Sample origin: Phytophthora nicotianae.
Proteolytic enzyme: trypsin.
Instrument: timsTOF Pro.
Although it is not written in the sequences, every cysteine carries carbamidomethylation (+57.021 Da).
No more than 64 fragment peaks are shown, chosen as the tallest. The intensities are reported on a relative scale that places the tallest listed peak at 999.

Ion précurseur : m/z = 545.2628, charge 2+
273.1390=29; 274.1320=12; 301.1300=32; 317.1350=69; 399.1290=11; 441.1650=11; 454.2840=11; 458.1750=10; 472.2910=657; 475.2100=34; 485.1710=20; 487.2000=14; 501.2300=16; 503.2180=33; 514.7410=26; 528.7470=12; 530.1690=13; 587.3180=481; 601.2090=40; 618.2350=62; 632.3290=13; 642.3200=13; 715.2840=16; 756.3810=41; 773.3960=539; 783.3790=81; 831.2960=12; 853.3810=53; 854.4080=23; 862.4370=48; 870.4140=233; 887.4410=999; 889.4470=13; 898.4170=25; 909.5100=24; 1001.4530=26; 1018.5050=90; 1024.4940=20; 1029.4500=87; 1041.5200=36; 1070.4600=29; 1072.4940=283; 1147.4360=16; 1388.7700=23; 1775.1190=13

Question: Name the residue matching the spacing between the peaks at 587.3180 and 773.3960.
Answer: The observed gap, 186.0780, agrees with the residue mass of tryptophan (W), 186.0793.

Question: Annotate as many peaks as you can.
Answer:
mz,ion
472.2910,y4
587.3180,y5 +D
773.3960,y6 +W
887.4410,y7 +N
618.2350,b5
715.2840,b6 +P
454.2840,y4-H2O
870.4140,y7-NH3
1001.4530,y8-NH3
501.2300,y8-NH3(2+)
601.2090,b5-NH3
301.1300,internal NW

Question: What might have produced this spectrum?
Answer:
1. AMNWDPVTR (almost certain, 99%)

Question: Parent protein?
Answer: Beta-glucosidase 32 (AM587_10010617, A0A0W8DZW4), residues 105 to 113; number of other genes with the same peptide: 6.

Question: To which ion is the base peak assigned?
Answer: Assignment for m/z 887.4410: y7, i.e. the last 7 residues (NWDPVTR), charge 1+.

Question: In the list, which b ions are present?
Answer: b5 and b6.